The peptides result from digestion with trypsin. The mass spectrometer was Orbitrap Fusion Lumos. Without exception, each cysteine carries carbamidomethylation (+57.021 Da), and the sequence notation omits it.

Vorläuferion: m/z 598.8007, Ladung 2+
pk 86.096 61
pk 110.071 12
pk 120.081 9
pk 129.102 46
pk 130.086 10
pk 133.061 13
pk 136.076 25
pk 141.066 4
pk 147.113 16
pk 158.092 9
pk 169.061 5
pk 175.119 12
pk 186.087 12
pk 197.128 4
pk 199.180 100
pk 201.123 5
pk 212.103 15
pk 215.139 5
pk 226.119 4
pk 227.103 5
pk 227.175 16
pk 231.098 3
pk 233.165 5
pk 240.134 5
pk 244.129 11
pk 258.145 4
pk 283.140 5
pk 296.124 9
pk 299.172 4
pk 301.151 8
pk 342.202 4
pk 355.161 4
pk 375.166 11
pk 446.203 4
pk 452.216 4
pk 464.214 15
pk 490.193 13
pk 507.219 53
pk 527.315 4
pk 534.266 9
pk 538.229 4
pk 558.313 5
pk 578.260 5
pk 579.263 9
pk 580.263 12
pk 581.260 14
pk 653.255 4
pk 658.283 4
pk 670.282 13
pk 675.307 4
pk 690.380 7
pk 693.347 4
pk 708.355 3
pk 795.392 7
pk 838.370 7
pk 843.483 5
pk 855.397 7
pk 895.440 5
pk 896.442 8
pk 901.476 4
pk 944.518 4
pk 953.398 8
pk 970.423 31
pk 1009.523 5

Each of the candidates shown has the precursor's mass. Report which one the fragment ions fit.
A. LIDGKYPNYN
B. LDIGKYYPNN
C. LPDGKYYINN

The answer is A.

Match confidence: secure
Peak identities: immonium L/I at 86.096; y(1) at 133.061; immonium Y at 136.076; a(2) at 199.180; internal PN at 212.103; b(2) at 227.175; y(2) at 296.124; internal DGK at 301.151; b(3) at 342.202; internal YPN at 375.166; internal DGKY at 464.214; y(4)-17 at 490.193; y(4) at 507.219; b(5) at 527.315; internal YPNY at 538.229; y(5)-17 at 653.255; y(5) at 670.282; b(6) at 690.380; y(7)-17 at 838.370; y(7) at 855.397; b(8) at 901.476; y(8)-17 at 953.398; y(8) at 970.423